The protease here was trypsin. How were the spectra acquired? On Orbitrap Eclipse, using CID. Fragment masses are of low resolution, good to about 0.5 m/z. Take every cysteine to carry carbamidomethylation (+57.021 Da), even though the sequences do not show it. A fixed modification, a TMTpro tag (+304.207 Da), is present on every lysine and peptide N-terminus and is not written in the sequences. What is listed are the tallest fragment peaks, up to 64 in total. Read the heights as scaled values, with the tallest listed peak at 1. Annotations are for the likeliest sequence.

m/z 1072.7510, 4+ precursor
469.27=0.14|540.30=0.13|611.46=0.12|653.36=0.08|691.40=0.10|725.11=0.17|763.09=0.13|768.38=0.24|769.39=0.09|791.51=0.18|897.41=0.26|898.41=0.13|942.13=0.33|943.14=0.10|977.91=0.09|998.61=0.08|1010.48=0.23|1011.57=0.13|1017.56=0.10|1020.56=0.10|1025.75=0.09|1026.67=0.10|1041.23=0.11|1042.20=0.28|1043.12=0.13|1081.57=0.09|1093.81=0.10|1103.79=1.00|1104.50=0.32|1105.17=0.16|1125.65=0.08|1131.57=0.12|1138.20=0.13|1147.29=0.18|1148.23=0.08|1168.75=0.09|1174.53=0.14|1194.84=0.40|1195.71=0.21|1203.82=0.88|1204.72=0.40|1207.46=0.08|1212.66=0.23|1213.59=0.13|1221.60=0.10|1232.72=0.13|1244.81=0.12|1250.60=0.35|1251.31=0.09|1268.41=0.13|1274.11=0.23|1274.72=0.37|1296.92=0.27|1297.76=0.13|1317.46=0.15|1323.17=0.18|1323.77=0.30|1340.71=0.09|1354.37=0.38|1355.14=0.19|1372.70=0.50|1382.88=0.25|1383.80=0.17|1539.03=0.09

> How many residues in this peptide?
Its length is 37 residues.

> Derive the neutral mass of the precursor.
Neutral mass: 4286.975 Da; formula: (m/z − 1.00728) × 4.

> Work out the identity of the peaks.
469.27 (y3), 540.30 (y4), 653.36 (y5), 691.40 (b4), 763.09 (y13(2+)), 768.38 (y6), 769.39 (y6 13C), 791.51 (y14(2+)), 897.41 (y7), 898.41 (y7 13C), 942.13 (y17(2+)), 998.61 (y18(2+)), 1010.48 (y8), 1011.57 (y8 13C), 1025.75 (b16(2+)), 1042.20 (y19(2+)), 1081.57 (y9), 1103.79 (b18(2+)), 1138.20 (b19-H2O(2+)), 1147.29 (b19(2+)), 1194.84 (b20-H2O(2+)), 1203.82 (b20(2+)), 1212.66 (y10), 1213.59 (y10 13C), 1221.60 (b9), 1296.92 (b22(2+)), 1340.71 (y11 or y25(2+)), 1354.37 (b23(2+)), 1382.88 (b24(2+)), 1539.03 (b27(2+))

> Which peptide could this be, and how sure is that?
MAAISESNINLCGSHCGVSIGEDGPSQMALEDLAM(ox)FR
Match confidence: 0.99

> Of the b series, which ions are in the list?
b4, b9, b16, b18, b19, b20, b22, b23, b24 and b27.

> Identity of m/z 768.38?
m/z 768.38, ion y6, the last 6 residues (DLAMFR), charge 1+.